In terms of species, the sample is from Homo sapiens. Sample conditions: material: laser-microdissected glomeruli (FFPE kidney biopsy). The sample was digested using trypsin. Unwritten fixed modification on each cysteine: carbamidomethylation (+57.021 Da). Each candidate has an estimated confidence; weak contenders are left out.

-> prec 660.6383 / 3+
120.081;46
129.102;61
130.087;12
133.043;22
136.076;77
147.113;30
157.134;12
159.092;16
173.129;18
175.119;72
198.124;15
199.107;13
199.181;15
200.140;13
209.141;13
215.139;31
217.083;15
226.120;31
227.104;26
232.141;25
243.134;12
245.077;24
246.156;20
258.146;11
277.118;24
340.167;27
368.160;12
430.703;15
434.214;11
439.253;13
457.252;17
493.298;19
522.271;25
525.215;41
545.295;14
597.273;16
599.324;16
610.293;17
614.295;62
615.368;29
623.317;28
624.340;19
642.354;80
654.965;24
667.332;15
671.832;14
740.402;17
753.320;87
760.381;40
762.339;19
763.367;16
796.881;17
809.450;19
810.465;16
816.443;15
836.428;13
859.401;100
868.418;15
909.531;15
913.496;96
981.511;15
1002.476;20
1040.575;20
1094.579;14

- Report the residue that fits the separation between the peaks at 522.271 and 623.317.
  The distance between the peaks is 101.046, which fits the residue mass of threonine (T), 101.048.

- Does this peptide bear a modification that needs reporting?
  Yes, the peptide bears cyclisation to pyroglutamate on the N-terminus.

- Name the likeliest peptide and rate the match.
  {"[Gln->pyro-Glu]-QFEHLDPQNQHTFEAR": "99%"}

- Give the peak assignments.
  175.119 = y(1)+; 246.156 = y(2)+; 522.271 = y(4)+; 623.317 = y(5)+; 760.381 = y(6)+; 1002.476 = y(8)+; 614.295 = y(10)++; 796.881 = y(13)++; 525.215 = b(4)+; 753.320 = b(6)+; 368.160 = b(6)-H2O++; 654.965 = parent-NH3+++; 120.081 = immonium F

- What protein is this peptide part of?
  Nucleobindin-1 (NUCB1, Q02818), residues 137 to 152.